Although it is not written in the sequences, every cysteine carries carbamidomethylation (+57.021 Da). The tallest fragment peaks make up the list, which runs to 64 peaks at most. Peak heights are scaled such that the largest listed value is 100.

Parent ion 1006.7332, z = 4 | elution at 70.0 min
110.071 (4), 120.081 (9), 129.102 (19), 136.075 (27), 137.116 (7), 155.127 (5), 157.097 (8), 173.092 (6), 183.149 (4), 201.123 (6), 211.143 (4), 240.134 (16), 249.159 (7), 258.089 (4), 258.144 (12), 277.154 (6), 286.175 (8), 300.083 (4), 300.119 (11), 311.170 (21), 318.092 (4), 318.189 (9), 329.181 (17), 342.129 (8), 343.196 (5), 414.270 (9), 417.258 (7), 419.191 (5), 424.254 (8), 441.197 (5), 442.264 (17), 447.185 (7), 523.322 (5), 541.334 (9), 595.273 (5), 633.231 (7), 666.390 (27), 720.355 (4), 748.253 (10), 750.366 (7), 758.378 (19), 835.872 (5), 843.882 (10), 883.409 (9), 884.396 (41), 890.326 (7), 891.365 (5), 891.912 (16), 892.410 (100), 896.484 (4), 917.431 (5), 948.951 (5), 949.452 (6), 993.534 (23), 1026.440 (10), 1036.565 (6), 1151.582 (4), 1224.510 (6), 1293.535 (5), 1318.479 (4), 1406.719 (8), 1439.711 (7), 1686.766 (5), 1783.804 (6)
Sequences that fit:
  GVTALVSDAIHNDLQDDSLYLPPCYDDAAK(+8.01)PEDVYK(+8.01), probability 90%
Elemental formula: C164[13C]12H267N39[15N]4O62S
Calculated mass: 4022.9066 Da
Precursor mass error: -0.7 ppm
Matched intensity: 68%
Bond coverage: 15 of 35
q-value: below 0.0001
Protein match: DNA-directed RNA polymerase I subunit RPA49 (POLR1E, Q9GZS1)
Position in protein: 180-215
Organism: Homo sapiens
Stretches of unproven order: G1-V2, S7-L14, Q15-Y20, P23-D26, A28-K30, P31-D33
Peak labels: 155.127 [y1]; 318.189 [y2]; 417.258 [y3]; 758.378 [y6]; 1036.565 [y9]; 1151.582 [y10]; 1686.766 [y14]; 843.882 [y14^2+]; 1783.804 [y15]; 892.410 [y15^2+]; 595.273 [y15^3+]; 948.951 [y16^2+]; 157.097 [b2]; 258.144 [b3]; 329.181 [b4]; 442.264 [b5]; 541.334 [b6]; 1406.719 [b14]; 137.116 [y1-H2O]; 883.409 [y15-H2O^2+]; 240.134 [b3-H2O]; 311.170 [b4-H2O]; 424.254 [b5-H2O]; 523.322 [b6-H2O]; 917.431 [b18-H2O^2+]; 129.102 [a2]; 414.270 [a5]; 173.092 [int TA]; 183.149 [int LP-CO]; 201.123 [int VT]; 211.143 [int LP]; 249.159 [int LY-CO]; 258.089 [int PC]; 277.154 [int LY]; 286.175 [int TAL]; 300.083 [int DDS-H2O]; 318.092 [int DDS]; 342.129 [int PED]; 441.197 [int PEDV]; 633.231 [int PPCYD]; 110.071 [Imm-H]; 136.075 [Imm-Y]; 949.452 [y16^2+ isotope]

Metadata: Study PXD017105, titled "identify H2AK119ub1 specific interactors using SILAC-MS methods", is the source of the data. Source organism: Homo sapiens. Sample details: strain: HEK293T; material: nuclear extract pull-down; extract: mononucleosome pull-down, in-gel digest; bait: H2AK119ub1 mononucleosome and unmodified H2A mononucleosome mixed. The protease used was trypsin. Tandem mass spectra were obtained on Q Exactive by means of HCD fragmentation.